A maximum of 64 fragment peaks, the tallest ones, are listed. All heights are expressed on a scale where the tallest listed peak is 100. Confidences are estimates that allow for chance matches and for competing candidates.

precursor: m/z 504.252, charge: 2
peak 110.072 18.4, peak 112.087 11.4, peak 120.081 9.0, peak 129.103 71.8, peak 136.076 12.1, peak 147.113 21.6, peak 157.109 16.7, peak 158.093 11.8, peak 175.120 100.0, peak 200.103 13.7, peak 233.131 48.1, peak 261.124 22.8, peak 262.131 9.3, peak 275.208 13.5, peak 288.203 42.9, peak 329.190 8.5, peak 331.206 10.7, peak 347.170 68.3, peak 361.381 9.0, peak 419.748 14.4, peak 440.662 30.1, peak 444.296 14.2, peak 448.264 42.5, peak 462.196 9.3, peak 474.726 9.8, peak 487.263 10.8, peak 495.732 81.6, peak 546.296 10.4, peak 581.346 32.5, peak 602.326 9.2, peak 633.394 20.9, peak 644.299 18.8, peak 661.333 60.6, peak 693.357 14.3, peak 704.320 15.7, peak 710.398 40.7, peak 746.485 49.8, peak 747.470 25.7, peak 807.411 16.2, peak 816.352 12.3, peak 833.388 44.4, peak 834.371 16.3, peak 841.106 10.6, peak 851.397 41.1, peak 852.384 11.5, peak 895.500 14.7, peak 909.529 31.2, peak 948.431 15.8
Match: RFIEDGDR, 99%
Calculated mass: 1006.4832 Da | Share of listed intensity explained: 42% | Cleavages seen: 5 of 7 | From protein: Translation initiation factor IF-3 (infC, A0A4P6HPB4) | Measured neutral mass: 1006.489 Da
Peak assignments:
mz,ion
112.09,imm R-NH3
120.08,imm F
157.11,y1-H2O
158.09,y1-NH3
175.12,y1
347.17,y3
462.20,y4
495.73,precursor-NH3^2
546.30,b4
644.30,b5-NH3
661.33,b5
704.32,y6
816.35,b7-NH3
833.39,b7
834.37,y7-NH3
851.40,y7

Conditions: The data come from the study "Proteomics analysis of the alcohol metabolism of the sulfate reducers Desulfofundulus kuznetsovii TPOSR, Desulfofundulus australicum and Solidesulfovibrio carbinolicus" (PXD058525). Conditions of this sample: material: cells; genotype: wild type; treatment: electron donor: ethanol; dose: 20 mM; medium: sulfate basal medium with cobalt and vitamin B12; time: mid-exponential phase. Proteins were digested with trypsin. Which instrument and fragmentation? Orbitrap Exploris 480 and HCD.